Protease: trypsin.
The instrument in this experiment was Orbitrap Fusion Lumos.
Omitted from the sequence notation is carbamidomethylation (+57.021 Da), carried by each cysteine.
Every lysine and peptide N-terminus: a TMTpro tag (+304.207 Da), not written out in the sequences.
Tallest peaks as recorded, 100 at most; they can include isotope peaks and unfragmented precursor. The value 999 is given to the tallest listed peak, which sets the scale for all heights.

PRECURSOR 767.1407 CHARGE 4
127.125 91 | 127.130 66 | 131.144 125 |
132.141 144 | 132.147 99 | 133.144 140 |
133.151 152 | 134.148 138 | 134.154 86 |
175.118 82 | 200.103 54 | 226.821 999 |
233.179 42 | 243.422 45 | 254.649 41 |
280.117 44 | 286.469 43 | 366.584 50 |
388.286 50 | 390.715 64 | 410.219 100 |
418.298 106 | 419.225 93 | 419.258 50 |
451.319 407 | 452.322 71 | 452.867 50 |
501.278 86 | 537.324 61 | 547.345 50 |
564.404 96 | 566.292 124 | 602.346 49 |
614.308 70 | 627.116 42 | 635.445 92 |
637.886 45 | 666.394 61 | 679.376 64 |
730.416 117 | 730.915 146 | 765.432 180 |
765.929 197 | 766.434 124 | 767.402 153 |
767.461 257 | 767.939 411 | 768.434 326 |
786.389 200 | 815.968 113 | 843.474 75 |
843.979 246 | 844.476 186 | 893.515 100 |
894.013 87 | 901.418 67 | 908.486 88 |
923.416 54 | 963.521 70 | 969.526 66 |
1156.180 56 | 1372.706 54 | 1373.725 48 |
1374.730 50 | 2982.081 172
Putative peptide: NM[Oxidation]ITGAAQM[Oxidation]DGAILVVAATDGPMPQTR 0.90
Mods: oxidation on M2 and oxidation on M9
Mass error: +0.7 ppm
Matched intensity: 24%
Backbone bonds with an ion: 8 of 26
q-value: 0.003
Neutral mass: 3064.534 Da
Stretches of unproven order: T4-A6, A7-T19, G21-M23, P24-T26
Peaks accounted for:
127.125	reporter ion
127.130	reporter ion
131.144	reporter ion
132.141	reporter ion
132.147	reporter ion
133.144	reporter ion
133.151	reporter ion
134.148	reporter ion
134.154	reporter ion
175.118	y1
419.258	b1
501.278	y4
566.292	b2
614.308	y5-H2O
679.376	b3
786.389	y7
901.418	y8
908.486	b6